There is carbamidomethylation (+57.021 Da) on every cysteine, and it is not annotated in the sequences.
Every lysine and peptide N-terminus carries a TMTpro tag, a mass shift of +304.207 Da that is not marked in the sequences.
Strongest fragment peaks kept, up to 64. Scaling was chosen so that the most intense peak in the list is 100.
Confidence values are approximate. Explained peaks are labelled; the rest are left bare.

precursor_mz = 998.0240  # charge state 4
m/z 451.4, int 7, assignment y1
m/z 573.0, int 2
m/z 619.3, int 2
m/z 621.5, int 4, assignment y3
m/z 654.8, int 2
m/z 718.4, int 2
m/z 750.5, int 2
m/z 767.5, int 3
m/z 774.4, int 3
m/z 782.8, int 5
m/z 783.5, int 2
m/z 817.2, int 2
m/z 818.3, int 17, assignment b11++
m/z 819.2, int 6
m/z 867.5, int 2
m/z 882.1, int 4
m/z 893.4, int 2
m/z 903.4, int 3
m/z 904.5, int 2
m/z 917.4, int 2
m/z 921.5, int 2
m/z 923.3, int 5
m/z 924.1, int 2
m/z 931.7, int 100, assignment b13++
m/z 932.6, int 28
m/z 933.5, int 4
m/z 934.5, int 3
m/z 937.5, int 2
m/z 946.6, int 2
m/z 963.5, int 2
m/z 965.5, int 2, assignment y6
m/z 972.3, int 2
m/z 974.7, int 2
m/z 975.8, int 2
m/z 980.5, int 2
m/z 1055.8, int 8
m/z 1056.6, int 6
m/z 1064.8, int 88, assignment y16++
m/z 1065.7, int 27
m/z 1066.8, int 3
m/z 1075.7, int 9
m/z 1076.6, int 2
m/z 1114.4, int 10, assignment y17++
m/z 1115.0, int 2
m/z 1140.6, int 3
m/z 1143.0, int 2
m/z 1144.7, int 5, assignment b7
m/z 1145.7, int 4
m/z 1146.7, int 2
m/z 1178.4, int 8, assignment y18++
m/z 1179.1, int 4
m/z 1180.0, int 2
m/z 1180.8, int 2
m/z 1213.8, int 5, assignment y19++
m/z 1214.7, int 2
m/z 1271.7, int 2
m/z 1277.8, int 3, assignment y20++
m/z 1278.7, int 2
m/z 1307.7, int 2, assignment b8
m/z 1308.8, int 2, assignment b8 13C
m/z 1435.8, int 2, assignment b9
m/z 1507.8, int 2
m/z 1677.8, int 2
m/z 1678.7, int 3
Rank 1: ILWNAEIYQQAQVPSVDCQSFLETNEGLK
Confidence: 0.90
Alternatives: none
PTMs: only the fixed ones; Calculated mass: 3988.0537 Da; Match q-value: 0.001; Taxon: Homo sapiens; Neutral mass: 3988.067 Da

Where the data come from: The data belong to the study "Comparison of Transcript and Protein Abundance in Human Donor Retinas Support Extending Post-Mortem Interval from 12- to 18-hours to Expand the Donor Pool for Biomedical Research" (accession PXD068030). Source species: Homo sapiens. The sample: material: retina (macular punch inferior to fovea); mixed in multiplex: post-mortem interval 12 h and 18 h, 7 donors; fraction: high pH fraction 30% acetonitrile. Digestion protease: trypsin. Fragmentation was carried out by CID, with Orbitrap Eclipse as the instrument. Fragment tolerance: 0.5 m/z.